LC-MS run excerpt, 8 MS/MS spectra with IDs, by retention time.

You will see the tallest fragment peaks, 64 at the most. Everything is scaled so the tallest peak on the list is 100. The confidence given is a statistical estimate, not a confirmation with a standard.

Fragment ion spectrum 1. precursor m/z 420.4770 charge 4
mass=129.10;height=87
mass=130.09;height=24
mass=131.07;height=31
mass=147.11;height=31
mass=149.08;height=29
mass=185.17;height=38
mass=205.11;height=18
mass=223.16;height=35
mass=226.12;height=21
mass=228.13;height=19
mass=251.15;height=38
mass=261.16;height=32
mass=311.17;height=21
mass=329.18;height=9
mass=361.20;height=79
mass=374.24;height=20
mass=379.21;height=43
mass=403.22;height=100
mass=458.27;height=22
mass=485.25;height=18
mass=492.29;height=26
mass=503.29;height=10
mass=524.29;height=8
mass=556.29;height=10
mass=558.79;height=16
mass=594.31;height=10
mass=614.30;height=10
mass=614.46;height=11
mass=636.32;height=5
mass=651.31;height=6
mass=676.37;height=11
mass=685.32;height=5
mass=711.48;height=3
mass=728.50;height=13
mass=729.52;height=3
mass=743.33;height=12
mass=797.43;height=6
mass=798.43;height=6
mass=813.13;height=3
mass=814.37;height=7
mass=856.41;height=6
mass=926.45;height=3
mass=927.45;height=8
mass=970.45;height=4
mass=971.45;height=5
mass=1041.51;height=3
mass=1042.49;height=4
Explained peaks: 129.10 [y1-18]; 130.09 [y1-17]; 147.11 [y1]; 223.16 [a2]; 228.13 [internal LN]; 251.15 [b2]; 261.16 [y2]; 361.20 [b3-18]; 374.24 [y3]; 379.21 [b3]; 485.25 [internal VRND]; 492.29 [b4]; 503.29 [y4]; 524.29 [b9^2]; 558.79 [y9^2]; 594.31 [y10^2]
Proposed sequence: HIQLAVRNDEELNK (99%)
Share of listed intensity explained: 53%; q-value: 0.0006; Measured neutral mass: 1677.879 Da

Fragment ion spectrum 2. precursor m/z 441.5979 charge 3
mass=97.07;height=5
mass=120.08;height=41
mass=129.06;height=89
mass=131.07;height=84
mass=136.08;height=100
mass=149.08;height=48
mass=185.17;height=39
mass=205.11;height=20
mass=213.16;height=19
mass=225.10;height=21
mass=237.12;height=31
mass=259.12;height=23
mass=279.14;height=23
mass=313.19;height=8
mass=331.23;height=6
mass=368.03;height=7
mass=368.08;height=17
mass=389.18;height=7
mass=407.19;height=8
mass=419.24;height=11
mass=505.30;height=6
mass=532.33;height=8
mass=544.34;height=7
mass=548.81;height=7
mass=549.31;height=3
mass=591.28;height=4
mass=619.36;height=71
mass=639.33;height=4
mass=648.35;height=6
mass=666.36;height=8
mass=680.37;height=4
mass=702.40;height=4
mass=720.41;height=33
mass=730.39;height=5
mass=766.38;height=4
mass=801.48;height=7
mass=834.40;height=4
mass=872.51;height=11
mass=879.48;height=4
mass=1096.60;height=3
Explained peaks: 331.23 [y3]; 505.30 [y10^2]; 544.34 [y5]; 548.81 [y11^2]; 648.35 [b7-18]; 666.36 [b7]; 801.48 [y8]; 872.51 [y9]; 1096.60 [y11]
Proposed sequence: LISHAGSLVNLAK (90%)
Share of listed intensity explained: 8%; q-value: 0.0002; Measured neutral mass: 1321.772 Da

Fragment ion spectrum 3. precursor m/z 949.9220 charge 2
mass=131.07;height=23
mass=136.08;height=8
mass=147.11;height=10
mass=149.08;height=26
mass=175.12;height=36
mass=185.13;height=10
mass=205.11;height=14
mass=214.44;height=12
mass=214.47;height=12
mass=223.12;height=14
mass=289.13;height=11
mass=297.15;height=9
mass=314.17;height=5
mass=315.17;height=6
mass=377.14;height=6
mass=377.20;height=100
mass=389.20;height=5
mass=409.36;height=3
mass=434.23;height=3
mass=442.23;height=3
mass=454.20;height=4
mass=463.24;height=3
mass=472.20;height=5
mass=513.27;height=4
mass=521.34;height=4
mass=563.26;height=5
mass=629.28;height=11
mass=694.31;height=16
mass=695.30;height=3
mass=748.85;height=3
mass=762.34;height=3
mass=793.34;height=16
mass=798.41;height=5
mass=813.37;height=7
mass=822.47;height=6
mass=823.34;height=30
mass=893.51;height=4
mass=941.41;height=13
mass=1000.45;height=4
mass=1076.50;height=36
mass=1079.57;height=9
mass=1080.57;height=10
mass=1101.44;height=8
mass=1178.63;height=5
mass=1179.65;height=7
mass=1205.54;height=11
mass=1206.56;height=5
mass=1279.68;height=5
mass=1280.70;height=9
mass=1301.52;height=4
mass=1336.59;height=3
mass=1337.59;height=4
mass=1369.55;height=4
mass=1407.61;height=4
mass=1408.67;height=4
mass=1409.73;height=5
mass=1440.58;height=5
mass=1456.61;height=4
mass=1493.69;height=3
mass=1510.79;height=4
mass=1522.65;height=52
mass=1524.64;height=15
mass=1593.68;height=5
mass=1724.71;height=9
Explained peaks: 136.08 [Imm-Y]; 175.12 [y1]; 185.13 [b2]; 289.13 [y2-17]; 314.17 [b3]; 377.20 [y3]; 442.23 [b4]; 513.27 [b5]; 563.26 [y5]; 629.28 [y10^2]; 694.31 [y6]; 793.34 [y13^2]; 798.41 [b7]; 823.34 [y7]; 941.41 [precursor-17^2]; 1076.50 [b9]; 1101.44 [y9]; 1205.54 [b10]; 1336.59 [b11]; 1337.59 [b11 isotope]; 1369.55 [y11-17]; 1407.61 [b12]; 1440.58 [y12-17]; 1522.65 [b13]; 1593.68 [b14]; 1724.71 [b15]
Proposed sequence: LAEQAERYDEMADAMR (99%)
Share of listed intensity explained: 60%; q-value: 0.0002; Measured neutral mass: 1897.829 Da

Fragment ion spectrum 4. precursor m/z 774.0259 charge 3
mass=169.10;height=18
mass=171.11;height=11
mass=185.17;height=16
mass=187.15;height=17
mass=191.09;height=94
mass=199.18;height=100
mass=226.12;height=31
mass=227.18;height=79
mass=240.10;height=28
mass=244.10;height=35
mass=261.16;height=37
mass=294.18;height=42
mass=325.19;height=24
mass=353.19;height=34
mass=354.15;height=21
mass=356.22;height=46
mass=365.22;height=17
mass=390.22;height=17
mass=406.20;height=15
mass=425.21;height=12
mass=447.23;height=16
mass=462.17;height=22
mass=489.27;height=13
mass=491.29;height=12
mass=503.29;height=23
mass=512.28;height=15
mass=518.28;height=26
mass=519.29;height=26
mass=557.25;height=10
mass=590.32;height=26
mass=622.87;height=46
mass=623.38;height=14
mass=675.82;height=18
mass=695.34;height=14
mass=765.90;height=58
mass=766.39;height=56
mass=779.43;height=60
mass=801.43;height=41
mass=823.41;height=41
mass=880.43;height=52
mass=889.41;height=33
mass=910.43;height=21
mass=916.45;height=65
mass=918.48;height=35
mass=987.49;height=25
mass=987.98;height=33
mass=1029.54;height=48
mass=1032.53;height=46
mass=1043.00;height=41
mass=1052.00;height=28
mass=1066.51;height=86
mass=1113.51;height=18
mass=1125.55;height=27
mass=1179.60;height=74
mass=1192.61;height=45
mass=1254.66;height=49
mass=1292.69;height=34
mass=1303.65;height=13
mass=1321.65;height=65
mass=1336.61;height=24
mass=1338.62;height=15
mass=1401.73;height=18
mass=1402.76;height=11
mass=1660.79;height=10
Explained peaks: 191.09 [a2]; 261.16 [y2]; 462.17 [b4]; 503.29 [y4]; 766.39 [y12^2]; 880.43 [y14^2]; 910.43 [y7]; 987.49 [y16^2]; 1043.00 [y17-17^2]; 1125.55 [y9]; 1660.79 [y13]
Proposed sequence: SMQDVVEDYKSKYEDEINK (90%)
Share of listed intensity explained: 19%; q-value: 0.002; Measured neutral mass: 2319.056 Da

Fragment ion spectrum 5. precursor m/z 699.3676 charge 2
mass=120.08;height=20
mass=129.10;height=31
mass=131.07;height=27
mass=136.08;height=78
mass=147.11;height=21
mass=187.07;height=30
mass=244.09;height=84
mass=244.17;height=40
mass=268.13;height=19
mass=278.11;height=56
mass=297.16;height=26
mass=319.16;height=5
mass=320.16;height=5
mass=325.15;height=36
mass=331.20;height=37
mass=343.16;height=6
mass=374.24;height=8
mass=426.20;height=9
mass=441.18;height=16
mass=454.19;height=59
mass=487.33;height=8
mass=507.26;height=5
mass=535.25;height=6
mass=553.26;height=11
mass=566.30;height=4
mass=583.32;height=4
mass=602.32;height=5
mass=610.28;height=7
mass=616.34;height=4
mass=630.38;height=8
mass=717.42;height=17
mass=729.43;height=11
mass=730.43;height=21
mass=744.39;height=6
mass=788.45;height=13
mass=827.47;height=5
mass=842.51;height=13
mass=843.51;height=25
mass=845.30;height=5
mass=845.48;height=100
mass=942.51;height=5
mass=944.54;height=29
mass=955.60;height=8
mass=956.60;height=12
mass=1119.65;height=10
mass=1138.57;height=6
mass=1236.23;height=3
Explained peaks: 129.10 [y1-18]; 147.11 [y1]; 187.07 [internal GE]; 244.09 [internal GGE]; 244.17 [y2]; 268.13 [b3]; 297.16 [a4]; 325.15 [b4]; 331.20 [y3]; 343.16 [internal VGGE]; 426.20 [a5]; 454.19 [b5]; 535.25 [b6-18]; 553.26 [b6]; 610.28 [b7]; 630.38 [y6]; 717.42 [y7]; 788.45 [y8]; 827.47 [y9-18]; 845.48 [y9]; 944.54 [y10]
Proposed sequence: [Gln->pyro-Glu]-QVGGEVGASSVLSPK (99%)
Share of listed intensity explained: 61%; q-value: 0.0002; Measured neutral mass: 1396.721 Da

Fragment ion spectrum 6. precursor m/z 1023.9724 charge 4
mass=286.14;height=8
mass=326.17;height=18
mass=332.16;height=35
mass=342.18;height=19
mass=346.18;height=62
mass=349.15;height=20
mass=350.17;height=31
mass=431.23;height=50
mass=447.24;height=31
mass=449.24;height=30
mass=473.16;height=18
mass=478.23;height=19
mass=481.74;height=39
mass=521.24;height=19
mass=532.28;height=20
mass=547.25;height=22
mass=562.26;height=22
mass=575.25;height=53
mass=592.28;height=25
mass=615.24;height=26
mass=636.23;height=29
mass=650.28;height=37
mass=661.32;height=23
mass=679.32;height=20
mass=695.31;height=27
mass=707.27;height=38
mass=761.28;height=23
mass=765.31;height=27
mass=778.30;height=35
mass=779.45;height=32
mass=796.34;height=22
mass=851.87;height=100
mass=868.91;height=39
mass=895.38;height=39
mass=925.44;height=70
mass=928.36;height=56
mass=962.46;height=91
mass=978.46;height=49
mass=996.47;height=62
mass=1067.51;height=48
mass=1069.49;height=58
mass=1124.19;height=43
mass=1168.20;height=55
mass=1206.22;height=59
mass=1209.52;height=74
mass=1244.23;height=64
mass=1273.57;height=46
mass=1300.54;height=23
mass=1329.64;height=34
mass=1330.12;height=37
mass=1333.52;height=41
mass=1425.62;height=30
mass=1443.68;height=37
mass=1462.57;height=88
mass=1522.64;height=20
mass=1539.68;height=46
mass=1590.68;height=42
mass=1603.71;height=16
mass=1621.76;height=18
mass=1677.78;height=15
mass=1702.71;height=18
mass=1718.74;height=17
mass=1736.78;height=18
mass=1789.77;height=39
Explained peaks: 286.14 [internal GDL]; 342.18 [internal LNN]; 346.18 [b3-18]; 478.23 [b4]; 521.24 [y4]; 575.25 [b5-17]; 592.28 [b5]; 650.28 [y5]; 765.31 [y6]; 895.38 [y14^2]; 928.36 [y7]; 962.46 [y24^3]; 1124.19 [y28^3]; 1333.52 [y10]; 1462.57 [y11]; 1590.68 [y12]; 1718.74 [y13]; 1789.77 [y14]
Proposed sequence: YSLNNMEENINILKNEGDLVAQKEEFEYDENMEK (90%)
Share of listed intensity explained: 31%; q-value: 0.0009; Measured neutral mass: 4091.860 Da

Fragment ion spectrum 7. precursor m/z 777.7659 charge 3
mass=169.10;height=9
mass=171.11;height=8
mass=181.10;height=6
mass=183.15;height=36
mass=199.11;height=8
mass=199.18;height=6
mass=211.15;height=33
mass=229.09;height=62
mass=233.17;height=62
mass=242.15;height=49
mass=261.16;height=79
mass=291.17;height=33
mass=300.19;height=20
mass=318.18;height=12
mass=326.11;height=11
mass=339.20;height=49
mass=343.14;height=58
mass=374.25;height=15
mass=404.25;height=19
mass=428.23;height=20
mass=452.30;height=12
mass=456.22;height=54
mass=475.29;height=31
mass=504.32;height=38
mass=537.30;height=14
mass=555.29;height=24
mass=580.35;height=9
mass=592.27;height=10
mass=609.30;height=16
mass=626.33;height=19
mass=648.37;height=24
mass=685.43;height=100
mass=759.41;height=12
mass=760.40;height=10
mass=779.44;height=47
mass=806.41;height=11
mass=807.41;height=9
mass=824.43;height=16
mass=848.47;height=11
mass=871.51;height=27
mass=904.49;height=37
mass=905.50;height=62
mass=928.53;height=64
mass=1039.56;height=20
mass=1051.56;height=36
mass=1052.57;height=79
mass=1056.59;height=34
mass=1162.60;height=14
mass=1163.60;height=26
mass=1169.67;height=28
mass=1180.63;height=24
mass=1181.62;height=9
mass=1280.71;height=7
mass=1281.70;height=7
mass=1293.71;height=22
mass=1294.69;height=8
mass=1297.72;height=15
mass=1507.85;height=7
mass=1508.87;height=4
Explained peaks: 169.10 [internal AP]; 171.11 [internal VA]; 181.10 [internal PT-18]; 183.15 [internal PI-28]; 199.11 [internal PT]; 211.15 [internal PI]; 229.09 [b2]; 242.15 [internal IQ]; 291.17 [y3]; 326.11 [b3-17]; 339.20 [internal PIQ]; 343.14 [b3]; 404.25 [y4]; 428.23 [a4]; 456.22 [b4]; 475.29 [y5]; 555.29 [b5]; 580.35 [internal PIQIQ]; 609.30 [b6-17]; 626.33 [b6]; 685.43 [y7]; 806.41 [b8-18]; 807.41 [b8-17]; 824.43 [b8]; 871.51 [y8]; 928.53 [y9]; 1039.56 [y10-17]; 1056.59 [y10]; 1169.67 [y11]; 1280.71 [y12-17]
Proposed sequence: NNNIVAPTPIQIQGWPIALSGK (99%)
Share of listed intensity explained: 55%; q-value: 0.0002; Measured neutral mass: 2330.276 Da

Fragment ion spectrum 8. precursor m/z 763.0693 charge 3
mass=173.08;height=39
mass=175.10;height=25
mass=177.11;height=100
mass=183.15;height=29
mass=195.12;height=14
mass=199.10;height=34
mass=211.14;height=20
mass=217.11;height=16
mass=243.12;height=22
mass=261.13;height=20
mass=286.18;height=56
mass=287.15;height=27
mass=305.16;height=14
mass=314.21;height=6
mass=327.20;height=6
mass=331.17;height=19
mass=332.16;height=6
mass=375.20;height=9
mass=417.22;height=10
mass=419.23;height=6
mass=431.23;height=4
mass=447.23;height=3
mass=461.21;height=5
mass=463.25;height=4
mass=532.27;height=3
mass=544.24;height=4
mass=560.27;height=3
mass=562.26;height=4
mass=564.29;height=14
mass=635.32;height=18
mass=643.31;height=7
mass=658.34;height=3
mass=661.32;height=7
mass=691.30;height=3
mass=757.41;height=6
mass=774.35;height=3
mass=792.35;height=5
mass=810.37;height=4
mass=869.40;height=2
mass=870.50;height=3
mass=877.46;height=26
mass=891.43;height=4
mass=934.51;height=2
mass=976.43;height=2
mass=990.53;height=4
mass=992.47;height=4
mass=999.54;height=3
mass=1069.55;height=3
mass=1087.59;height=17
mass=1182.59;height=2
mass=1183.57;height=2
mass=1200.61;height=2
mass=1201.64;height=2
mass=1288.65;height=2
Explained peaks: 314.21 [b3]; 417.22 [y4]; 564.29 [y5]; 635.32 [y6]; 658.34 [b6]; 757.41 [b7]; 870.50 [b8]; 877.46 [y8]; 990.53 [y9]; 999.54 [b9]; 1069.55 [b10-17]; 1087.59 [y10]; 1182.59 [b11-18]; 1183.57 [b11-17]; 1200.61 [b11]; 1201.64 [y11]; 1288.65 [y12]
Proposed sequence: SLIESQVLESNPLLEAFGNAR (99%)
Share of listed intensity explained: 19%; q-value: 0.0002; Measured neutral mass: 2286.186 Da

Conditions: The sample originates from Plasmodium falciparum 3D7. The sample: strain: 3D7. Enzyme: trypsin. The instrument in this experiment was Q Exactive HF-X; ions were fragmented by HCD.